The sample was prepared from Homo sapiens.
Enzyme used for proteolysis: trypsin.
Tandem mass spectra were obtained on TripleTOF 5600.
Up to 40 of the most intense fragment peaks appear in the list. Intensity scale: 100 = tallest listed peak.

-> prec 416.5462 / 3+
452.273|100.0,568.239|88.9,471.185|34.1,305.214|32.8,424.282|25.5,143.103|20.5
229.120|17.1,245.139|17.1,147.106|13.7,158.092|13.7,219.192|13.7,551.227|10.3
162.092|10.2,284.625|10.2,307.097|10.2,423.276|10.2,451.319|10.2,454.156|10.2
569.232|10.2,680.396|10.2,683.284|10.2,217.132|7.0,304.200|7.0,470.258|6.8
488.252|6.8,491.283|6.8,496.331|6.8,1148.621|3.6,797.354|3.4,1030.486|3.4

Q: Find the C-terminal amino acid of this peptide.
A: Arginine [R].

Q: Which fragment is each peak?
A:
ion	m/z
y3	471.185
y4	568.239
y4²⁺	284.625
b3	680.396
y1-NH3	158.092
y3-NH3	454.156
a1	424.282
internal ID	229.120
intact tag	305.214

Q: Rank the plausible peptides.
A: (itraq8)-FIDPFC(mmts)R
Certainty: 95%
Other contenders: none

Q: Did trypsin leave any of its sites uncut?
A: Zero.

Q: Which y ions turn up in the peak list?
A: y3 and y4.